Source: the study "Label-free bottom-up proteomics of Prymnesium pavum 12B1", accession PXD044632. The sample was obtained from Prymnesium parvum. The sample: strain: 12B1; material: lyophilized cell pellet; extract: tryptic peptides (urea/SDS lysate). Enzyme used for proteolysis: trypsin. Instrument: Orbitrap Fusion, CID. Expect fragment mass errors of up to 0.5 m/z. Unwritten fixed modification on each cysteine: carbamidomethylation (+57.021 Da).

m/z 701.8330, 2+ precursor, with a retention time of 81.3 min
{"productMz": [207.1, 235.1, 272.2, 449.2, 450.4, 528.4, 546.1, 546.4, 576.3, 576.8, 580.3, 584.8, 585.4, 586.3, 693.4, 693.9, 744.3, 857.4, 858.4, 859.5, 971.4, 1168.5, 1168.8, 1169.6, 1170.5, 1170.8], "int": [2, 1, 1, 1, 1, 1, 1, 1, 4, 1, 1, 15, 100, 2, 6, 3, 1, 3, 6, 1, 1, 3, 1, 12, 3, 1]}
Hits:
  SFPTINYMSASGK, 0.90
PTMs: none | Chemical formula: C62H95N15O20S | Calculated mass: 1401.6599 Da | Precursor mass error: -6.0 ppm | Matched intensity: 13% | Cleavages seen: 3 of 12 | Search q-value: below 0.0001 | Measured neutral mass: 1401.651 Da | Residues the ladder does not order: S1-F2, P3-I5, N6-M8, S9-K13
Peak identities: 584.8 is y11++ | 857.4 is y8 | 1168.5 is y11 | 207.1 is a2 | 449.2 is y5